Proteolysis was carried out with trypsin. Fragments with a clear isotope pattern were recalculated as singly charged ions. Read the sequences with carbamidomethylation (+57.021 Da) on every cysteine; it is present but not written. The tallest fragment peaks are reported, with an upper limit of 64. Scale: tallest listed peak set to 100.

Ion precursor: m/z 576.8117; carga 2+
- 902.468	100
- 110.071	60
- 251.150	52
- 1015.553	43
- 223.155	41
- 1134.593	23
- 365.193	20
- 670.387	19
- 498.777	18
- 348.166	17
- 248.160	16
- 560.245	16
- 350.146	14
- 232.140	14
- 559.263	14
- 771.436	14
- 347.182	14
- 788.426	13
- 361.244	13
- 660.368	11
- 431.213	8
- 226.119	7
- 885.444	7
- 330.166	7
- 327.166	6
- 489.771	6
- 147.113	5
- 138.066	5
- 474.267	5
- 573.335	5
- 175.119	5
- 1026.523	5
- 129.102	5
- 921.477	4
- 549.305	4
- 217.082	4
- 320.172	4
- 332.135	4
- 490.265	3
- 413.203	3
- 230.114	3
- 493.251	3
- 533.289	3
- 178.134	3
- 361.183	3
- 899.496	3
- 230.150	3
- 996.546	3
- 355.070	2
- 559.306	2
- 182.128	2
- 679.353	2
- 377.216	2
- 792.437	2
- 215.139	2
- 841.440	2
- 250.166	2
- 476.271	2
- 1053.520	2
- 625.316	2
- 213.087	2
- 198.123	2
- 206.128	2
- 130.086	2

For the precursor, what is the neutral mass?
The calculation (m/z − 1.00728) × 2 returns 1151.609 Da.

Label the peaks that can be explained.
175.119 y1 +R; 232.140 y2 +G; 361.183 y3 +E; 474.267 y4 +L; 573.335 y5 +V; 660.368 y6 +S; 788.426 y7 +Q; 902.468 y8 +N; 1015.553 y9 +L; 251.150 b2 +HL; 365.193 b3 +N; 493.251 b4 +Q; 679.353 b6 +SV; 792.437 b7 +L; 921.477 b8 +E; 885.444 y8-NH3; 347.182 b3-H2O; 348.166 b3-NH3; 223.155 a2; 110.071 imm H

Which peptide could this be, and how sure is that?
HLNQSVLEGR - firm